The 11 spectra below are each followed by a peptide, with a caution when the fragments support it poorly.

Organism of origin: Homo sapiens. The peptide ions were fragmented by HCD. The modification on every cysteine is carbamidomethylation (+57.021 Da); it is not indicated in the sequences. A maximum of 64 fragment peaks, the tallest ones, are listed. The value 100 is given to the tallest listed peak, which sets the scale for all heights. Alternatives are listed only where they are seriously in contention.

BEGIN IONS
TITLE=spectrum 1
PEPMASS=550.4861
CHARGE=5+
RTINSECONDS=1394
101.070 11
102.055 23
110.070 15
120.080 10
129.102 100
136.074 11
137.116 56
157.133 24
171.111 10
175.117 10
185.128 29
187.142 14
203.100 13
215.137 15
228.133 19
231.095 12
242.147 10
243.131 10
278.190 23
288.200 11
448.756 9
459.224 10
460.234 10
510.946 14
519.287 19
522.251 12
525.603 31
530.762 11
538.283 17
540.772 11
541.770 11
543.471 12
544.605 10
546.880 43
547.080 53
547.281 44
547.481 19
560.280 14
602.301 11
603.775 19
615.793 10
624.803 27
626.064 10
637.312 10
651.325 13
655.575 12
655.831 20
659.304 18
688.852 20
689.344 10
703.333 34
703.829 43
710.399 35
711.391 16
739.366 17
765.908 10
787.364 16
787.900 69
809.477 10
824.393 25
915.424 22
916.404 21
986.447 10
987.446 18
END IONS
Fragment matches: 519.287 y4, 560.280 y9^2+, 624.803 y10^2+ +E, 688.852 y11^2+ +K, 739.366 y12^2+ +T, 787.900 y13^2+ +P, 525.603 y13^3+, 460.234 b4, 530.762 b9^2+, 615.793 y10-18^2+, 522.251 b9-17^2+, 546.880 parent-17^5+, 101.070 imm Q, 102.055 imm E, 547.080 parent-17^5+ isotope, 547.281 parent-17^5+ 2nd isotope, 547.481 parent-17^5+ 3rd isotope
Hits:
#1 KTETQEKNTLPTKETIEQEKRSE selected as M+1, probability 90%
Modified residues: none
Elemental formula: C114H195N33O45
Observed mass: 2747.394 Da (M+1 peak)

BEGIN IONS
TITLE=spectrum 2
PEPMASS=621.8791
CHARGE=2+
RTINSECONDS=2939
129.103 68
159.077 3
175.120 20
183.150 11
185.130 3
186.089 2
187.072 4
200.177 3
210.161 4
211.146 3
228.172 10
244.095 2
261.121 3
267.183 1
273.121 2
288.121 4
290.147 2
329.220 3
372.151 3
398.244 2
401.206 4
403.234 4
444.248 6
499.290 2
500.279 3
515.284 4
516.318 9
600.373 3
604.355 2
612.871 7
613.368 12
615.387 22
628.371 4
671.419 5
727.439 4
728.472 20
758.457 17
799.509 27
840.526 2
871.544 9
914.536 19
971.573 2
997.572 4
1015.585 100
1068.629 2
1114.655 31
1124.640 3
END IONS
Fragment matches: 175.120 y1 +R, 290.147 y2 +D, 403.234 y3 +L, 516.318 y4 +L, 615.387 y5 +V, 728.472 y6 +I, 799.509 y7 +A, 914.536 y8 +D, 1015.585 y9 +T, 1114.655 y10 +V, 228.172 b2 +KV, 329.220 b3 +T, 444.248 b4 +D, 515.284 b5 +A, 628.371 b6 +I, 727.439 b7 +V, 840.526 b8 +L, 1068.629 b10 +LD, 273.121 y2-17, 499.290 y4-17, 997.572 y9-18, 210.161 b2-18, 211.146 b2-17, 200.177 a2, 600.373 a6, 612.871 parent-18^2+, 613.368 parent-17^2+, 159.077 internal DA-28, 185.130 internal AI, 187.072 internal DA, 288.121 internal TDA, 401.206 internal TDAI
Hits:
#1 KVTDAIVLLDR, probability 99%
Modified residues: none
Elemental formula: C55H99N15O17
Observed mass: 1241.744 Da

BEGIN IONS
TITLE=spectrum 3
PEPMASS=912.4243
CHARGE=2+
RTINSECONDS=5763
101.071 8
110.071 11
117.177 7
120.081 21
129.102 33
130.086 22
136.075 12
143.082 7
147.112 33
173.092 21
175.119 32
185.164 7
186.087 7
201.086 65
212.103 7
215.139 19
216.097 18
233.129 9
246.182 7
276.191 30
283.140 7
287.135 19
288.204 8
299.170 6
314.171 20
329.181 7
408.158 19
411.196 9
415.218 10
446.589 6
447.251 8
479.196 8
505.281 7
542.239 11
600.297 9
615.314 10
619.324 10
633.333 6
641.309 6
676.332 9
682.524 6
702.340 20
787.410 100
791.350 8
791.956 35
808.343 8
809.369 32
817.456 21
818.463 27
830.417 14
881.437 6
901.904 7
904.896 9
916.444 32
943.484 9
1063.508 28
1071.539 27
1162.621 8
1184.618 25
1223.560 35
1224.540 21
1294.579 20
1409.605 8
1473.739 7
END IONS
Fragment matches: 147.112 y1 +K, 246.182 y2 +V, 505.281 y4 +QM, 619.324 y5 +N, 787.410 y7 +PA, 916.444 y8 +E, 1063.508 y9 +F, 1223.560 y10 +C, 1294.579 y11 +A, 201.086 b2 +AE, 314.171 b3 +I, 415.218 b4 +T, 600.297 b6 +NA, 129.102 y1-18, 130.086 y1-17, 173.092 a2, 186.087 internal NA, 215.139 internal IT, 216.097 internal TN, 283.140 internal PAN, 287.135 internal TNA, 329.181 internal ITN, 411.196 internal PANQ, 542.239 internal PANQM, 641.309 internal PANQMV, 101.071 imm Q, 120.081 imm F
Hits:
#1 AEITNACFEPANQMVK selected as M+1, probability 75%
#2 AEITN(+0.98)ACFEPANQMVK, probability 15%
The extra dalton could be deamidation or an isotope peak.
Observed mass: 1822.834 Da (M+1 peak)

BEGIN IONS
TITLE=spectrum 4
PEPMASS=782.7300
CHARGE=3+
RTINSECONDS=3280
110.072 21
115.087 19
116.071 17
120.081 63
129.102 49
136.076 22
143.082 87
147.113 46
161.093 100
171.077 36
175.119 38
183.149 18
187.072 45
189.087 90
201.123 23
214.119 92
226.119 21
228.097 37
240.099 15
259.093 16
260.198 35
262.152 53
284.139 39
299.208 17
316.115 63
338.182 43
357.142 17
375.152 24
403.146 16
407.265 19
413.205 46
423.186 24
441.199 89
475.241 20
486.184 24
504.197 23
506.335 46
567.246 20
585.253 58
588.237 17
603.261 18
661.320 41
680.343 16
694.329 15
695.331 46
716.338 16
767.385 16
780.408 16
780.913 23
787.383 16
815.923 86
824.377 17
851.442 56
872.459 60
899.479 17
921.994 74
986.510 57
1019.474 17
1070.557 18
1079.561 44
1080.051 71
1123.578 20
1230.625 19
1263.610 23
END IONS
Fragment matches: 147.113 y1 +K, 260.198 y2 +I, 407.265 y3 +F, 506.335 y4 +V, 680.343 y11^2+, 780.408 y13^2+ +SL, 815.923 y14^2+ +A, 872.459 y15^2+ +L, 921.994 y16^2+ +V, 986.510 y17^2+ +E, 1079.561 y19^2+ +GE, 189.087 b2 +TS, 375.152 b4 +GE, 504.197 b5 +E, 603.261 b6 +V, 716.338 b7 +L, 787.383 b8 +A, 129.102 y1-18, 1070.557 y19-18^2+, 171.077 b2-18, 228.097 b3-18, 357.142 b4-18, 486.184 b5-18, 585.253 b6-18, 161.093 a2, 187.072 internal GE, 201.123 internal SL, 259.093 internal EE, 316.115 internal GEE, 403.146 internal SGEE, 110.072 imm H, 120.081 imm F, 780.913 y13^2+ isotope
Hits:
#1 TSGEEVLASLSGHWDRDVFIK, probability 98%
Modified residues: none
Elemental formula: C104H160N28O34
Observed mass: 2345.168 Da

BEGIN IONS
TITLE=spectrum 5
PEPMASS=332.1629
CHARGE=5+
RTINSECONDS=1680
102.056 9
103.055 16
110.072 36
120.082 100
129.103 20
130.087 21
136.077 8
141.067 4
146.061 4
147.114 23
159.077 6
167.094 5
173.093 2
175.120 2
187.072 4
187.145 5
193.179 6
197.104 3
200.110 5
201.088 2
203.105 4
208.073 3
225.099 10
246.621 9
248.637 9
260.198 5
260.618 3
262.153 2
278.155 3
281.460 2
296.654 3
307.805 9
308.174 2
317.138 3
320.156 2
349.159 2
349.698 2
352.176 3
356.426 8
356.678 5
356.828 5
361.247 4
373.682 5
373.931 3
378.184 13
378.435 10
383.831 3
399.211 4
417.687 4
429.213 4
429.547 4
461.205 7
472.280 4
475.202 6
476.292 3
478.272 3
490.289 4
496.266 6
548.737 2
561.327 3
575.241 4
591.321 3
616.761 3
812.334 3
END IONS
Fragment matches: 147.114 y1 +K, 260.198 y2 +I, 361.247 y3 +T, 490.289 y4 +E, 561.327 y5 +A, 349.698 y6^2+ +H, 429.213 y11^3+, 548.737 b9^2+, 129.103 y1-18, 130.087 y1-17, 472.280 y4-18, 141.067 internal GT-18, 159.077 internal GT, 173.093 internal AE-28, 197.104 internal SH-28, 201.088 internal AE, 225.099 internal SH, 102.056 imm E, 110.072 imm H, 120.082 imm F, 136.077 imm Y, 429.547 y11^3+ isotope
Hits:
#1 FSHGTHEYHAETIK, probability 99%
Modified residues: none
Elemental formula: C74H105N21O23
Observed mass: 1655.778 Da

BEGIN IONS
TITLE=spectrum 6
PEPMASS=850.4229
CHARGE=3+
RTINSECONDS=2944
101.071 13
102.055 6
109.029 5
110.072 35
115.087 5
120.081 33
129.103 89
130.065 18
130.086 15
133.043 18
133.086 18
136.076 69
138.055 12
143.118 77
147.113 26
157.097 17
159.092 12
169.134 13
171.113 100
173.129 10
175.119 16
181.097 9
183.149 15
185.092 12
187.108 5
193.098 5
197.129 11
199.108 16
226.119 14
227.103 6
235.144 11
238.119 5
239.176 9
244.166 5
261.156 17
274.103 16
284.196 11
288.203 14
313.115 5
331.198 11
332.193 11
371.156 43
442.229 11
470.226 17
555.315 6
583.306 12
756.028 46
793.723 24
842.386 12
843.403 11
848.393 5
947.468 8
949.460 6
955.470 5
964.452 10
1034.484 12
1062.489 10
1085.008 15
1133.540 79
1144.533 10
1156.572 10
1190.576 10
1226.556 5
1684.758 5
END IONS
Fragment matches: 147.113 y1 +K, 261.156 y2 +N, 332.193 y3 +A, 848.393 y7, 947.468 y8 +V, 1062.489 y9 +D, 842.386 y15^2+, 1034.484 y19^2+, 1085.008 y20^2+ +T, 1133.540 y21^2+ +P, 756.028 y21^3+, 793.723 y22^3+ +L, 171.113 b2 +AV, 284.196 b3 +L, 129.103 y1-18, 130.086 y1-17, 143.118 a2, 181.097 internal PT-18, 199.108 internal PT, 274.103 internal TGD, 371.156 internal PTGD, 470.226 internal PTGDV, 583.306 internal PTGDVI, 102.055 imm E, 133.043 imm C(cam), 136.076 imm Y
Hits:
#1 AVLPTGDVIGDSAKYDVENCLANK, probability 90%
Modified residues: only the fixed ones
Elemental formula: C109H177N29O39S
Observed mass: 2548.247 Da

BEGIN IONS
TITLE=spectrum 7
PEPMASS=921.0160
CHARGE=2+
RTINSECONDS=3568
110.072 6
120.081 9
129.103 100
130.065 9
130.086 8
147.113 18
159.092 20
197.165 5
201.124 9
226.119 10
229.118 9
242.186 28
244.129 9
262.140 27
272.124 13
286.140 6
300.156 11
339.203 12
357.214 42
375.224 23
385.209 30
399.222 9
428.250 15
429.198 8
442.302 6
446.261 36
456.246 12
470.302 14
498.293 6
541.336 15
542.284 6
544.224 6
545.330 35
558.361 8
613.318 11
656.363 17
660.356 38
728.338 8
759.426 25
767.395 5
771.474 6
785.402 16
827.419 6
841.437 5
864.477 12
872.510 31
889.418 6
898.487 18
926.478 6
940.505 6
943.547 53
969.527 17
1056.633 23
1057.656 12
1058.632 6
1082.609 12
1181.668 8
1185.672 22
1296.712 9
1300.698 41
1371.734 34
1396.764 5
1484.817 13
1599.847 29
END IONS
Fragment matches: 147.113 y1 +K, 262.140 y2 +D, 375.224 y3 +L, 446.261 y4 +A, 545.330 y5 +V, 660.356 y6 +D, 759.426 y7 +V, 872.510 y8 +L, 943.547 y9 +A, 1056.633 y10 +L, 1185.672 y11 +E, 1300.698 y12 +D, 1371.734 y13 +A, 1484.817 y14 +L, 1599.847 y15 +D, 864.477 y16^2+ +K, 242.186 b2 +LK, 357.214 b3 +D, 470.302 b4 +L, 541.336 b5 +A, 656.363 b6 +D, 785.402 b7 +E, 898.487 b8 +L, 969.527 b9 +A, 1082.609 b10 +L, 1181.668 b11 +V, 1296.712 b12 +D, 129.103 y1-18, 130.086 y1-17, 244.129 y2-18, 428.250 y4-18, 339.203 b3-18, 767.395 b7-18, 442.302 a4, 201.124 internal DL-28, 229.118 internal DL, 286.140 internal DVA, 300.156 internal DLA, 385.209 internal VDVA, 399.222 internal ALVD, 429.198 internal LADE
Hits:
#1 LKDLADELALVDVALDK, probability 99%
Modified residues: none
Elemental formula: C82H141N19O28
Observed mass: 1840.017 Da

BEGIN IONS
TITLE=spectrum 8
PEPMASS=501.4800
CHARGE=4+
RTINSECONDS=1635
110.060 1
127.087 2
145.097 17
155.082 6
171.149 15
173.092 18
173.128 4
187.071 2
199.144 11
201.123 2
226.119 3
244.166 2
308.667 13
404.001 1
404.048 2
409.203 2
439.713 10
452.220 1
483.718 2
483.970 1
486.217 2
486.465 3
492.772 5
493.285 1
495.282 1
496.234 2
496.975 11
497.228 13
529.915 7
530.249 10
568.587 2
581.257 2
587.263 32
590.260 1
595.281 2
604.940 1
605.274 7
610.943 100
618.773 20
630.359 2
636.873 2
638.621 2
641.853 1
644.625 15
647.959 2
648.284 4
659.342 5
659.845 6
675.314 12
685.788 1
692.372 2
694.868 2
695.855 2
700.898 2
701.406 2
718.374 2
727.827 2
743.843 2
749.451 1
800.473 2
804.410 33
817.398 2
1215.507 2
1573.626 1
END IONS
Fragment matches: 497.228 y8^2+, 590.260 y10^2+ +GE, 618.773 y11^2+ +G, 675.314 y12^2+ +L, 743.843 y13^2+ +H, 496.234 y13^3+, 529.915 y14^3+ +T, 587.263 y16^3+ +GD, 610.943 y17^3+ +A, 644.625 y18^3+ +T, 483.718 y18^4+, 173.092 b2 +AT, 581.257 y10-18^2+, 155.082 b2-18, 226.119 b3-18, 145.097 a2, 496.975 parent-18^4+, 187.071 internal GE, 483.970 y18^4+ isotope, 530.249 y14^3+ isotope
Hits:
#1 ATAGDTHLGGEDFDN(+0.98)RLVN, probability 50%
#2 ATAGDTHLGGEDFDNRLVN(+0.98), probability 35%
The peaks do not settle the modification site.
Observed mass: 2001.891 Da

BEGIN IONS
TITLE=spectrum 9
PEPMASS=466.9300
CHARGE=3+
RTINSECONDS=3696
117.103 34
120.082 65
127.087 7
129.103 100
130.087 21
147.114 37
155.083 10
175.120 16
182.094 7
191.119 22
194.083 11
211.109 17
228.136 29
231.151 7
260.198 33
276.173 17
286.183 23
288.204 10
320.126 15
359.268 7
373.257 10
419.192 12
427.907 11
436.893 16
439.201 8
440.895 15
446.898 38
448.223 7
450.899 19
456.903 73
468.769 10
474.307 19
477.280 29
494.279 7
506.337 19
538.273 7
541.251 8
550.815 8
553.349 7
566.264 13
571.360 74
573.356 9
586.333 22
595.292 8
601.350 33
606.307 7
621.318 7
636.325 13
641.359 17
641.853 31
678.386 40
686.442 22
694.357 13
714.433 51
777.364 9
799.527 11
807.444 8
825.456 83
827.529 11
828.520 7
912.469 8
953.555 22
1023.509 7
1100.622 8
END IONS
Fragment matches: 147.114 y1 +K, 260.198 y2 +L, 359.268 y3 +V, 506.337 y4 +F, 678.386 y6 +GD, 825.456 y7 +F, 953.555 y8 +K, 477.280 y8^2+, 1100.622 y9 +F, 550.815 y9^2+, 586.333 y10^2+ +A, 228.136 b2 +VQ, 129.103 y1-18, 130.087 y1-17, 807.444 y7-18, 468.769 y8-17^2+, 641.359 y11-18^2+, 641.853 y11-17^2+, 211.109 b2-17, 1023.509 b9-17, 320.126 internal FGD, 419.192 internal GDFV, 448.223 internal KFGD, 494.279 internal AFKF, 120.082 imm F
Hits:
#1 VQAFKFGDFVLK, probability 90%
Modified residues: none
Elemental formula: C69H103N15O16
Observed mass: 1397.768 Da

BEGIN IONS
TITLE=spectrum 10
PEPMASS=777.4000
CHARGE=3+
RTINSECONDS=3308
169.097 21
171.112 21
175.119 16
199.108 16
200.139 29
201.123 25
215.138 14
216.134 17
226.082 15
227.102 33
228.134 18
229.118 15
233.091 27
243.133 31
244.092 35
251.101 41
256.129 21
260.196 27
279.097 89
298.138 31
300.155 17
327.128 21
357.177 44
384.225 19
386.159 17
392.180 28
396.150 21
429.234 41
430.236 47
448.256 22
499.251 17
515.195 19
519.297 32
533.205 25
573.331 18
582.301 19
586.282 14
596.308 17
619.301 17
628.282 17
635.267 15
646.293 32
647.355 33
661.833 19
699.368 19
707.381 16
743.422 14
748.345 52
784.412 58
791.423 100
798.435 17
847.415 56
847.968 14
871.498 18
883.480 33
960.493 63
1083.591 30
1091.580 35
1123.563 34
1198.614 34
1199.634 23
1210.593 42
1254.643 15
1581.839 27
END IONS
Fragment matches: 260.196 y2 +LK, 448.256 y4 +GM, 519.297 y5 +A, 647.355 y6 +Q, 784.412 y7 +H, 883.480 y8 +V, 1083.591 y10 +SI, 1198.614 y11 +D, 707.381 y13^2+ +SK, 1581.839 y15 +PA, 791.423 y15^2+, 847.968 y16^2+ +L, 279.097 b2 +YD, 392.180 b3 +L, 635.267 b5 +EN, 748.345 b6 +L, 960.493 y18-18^2+, 251.101 a2, 256.129 internal PAS, 357.177 internal LEN, 384.225 internal PASK, 499.251 internal PASKD, 586.282 internal PASKDS
Hits:
#1 YDLENLPASKDSIVHQAGMLK selected as M+1, probability 90%
Modified residues: none
Elemental formula: C102H165N27O33S
Observed mass: 2329.178 Da (M+1 peak)

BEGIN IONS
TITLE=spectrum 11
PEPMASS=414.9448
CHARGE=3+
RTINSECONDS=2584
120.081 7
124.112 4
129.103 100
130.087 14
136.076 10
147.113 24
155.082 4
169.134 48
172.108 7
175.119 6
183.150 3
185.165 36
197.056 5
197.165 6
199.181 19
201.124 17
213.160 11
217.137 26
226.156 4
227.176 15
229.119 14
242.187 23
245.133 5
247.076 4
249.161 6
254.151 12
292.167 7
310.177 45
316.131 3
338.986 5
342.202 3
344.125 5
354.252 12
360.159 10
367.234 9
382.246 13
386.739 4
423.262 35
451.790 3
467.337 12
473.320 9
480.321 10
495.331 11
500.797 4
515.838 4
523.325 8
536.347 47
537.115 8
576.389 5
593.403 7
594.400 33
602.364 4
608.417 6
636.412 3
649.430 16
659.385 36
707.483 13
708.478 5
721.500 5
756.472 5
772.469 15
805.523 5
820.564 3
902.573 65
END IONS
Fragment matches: 147.113 y1 +K, 310.177 y2 +Y, 423.262 y3 +I, 536.347 y4 +L, 649.430 y5 +L, 805.523 y7 +GV, 902.573 y8 +P, 451.790 y8^2+, 515.838 y9^2+ +K, 213.160 b2 +VL, 495.331 b5 +KPG, 594.400 b6 +V, 707.483 b7 +L, 820.564 b8 +L, 129.103 y1-18, 130.087 y1-17, 292.167 y2-18, 576.389 b6-18, 185.165 a2, 467.337 a5, 155.082 internal PG, 199.181 internal LL-28, 226.156 internal KP, 227.176 internal LL, 242.187 internal LK, 254.151 internal PGV, 367.234 internal PGVL, 382.246 internal KPGV, 480.321 internal PGVLL, 593.403 internal PGVLLI, 136.076 imm Y
Hits:
#1 VLKPGVLLIYK, probability 99%
Modified residues: none
Elemental formula: C62H107N13O13
Observed mass: 1241.813 Da